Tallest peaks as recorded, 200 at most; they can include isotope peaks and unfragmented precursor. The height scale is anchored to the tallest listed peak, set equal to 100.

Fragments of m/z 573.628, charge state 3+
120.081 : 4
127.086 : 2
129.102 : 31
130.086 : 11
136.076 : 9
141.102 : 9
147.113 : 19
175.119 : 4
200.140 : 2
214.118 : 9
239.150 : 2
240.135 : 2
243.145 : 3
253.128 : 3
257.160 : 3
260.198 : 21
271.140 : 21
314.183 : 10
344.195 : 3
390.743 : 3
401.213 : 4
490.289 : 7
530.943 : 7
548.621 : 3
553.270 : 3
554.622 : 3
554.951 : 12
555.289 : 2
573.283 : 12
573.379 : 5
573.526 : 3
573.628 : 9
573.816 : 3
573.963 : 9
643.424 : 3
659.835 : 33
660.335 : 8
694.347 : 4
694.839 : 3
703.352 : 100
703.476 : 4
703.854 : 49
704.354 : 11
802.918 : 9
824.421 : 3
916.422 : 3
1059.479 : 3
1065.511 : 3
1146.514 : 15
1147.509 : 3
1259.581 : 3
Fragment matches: 147.113 (y1+ +K), 260.198 (y2+ +I), 490.289 (y4+ +TE), 1065.511 (y9+), 659.835 (y11++ +PR), 703.352 (y12++ +S), 824.421 (y13++ +K[+114.0429]), 314.183 (b2+ +AK[+114.0429]), 401.213 (b3+ +S), 129.102 (y1-H2O+), 130.086 (y1-NH3+), 694.347 (y12-H2O++), 694.839 (y12-NH3++), 573.628 (precursor+++), 553.270 (int(PRPDS)), 120.081 (F immonium), 573.963 (precursor+++ M+1), 660.335 (y11++ M+1), 703.854 (y12++ M+1), 704.354 (y12++ M+2)
Top candidate: AK[+114.0429]SPRPDSFETEIK
Conf.: 99%
PTMs: a diglycine remnant of ubiquitin on K2
Elemental formula: C74H119N21O26
Explained intensity: 67%
Backbone bonds with an ion: 7 of 13
Protein's organism: Mus musculus
Precursor neutral mass: 1717.862 Da
Residues whose order the peaks leave open: P4-R5, P6-E10, T11-E12

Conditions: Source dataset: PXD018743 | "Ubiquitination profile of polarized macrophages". Source species: Mus musculus. The sample: material: macrophages; treatment: interleukin-4; extract: K-ε-GG ubiquitin remnant peptide enrichment. Digest: trypsin. The measurements used Q Exactive as the mass spectrometer and HCD for fragmentation.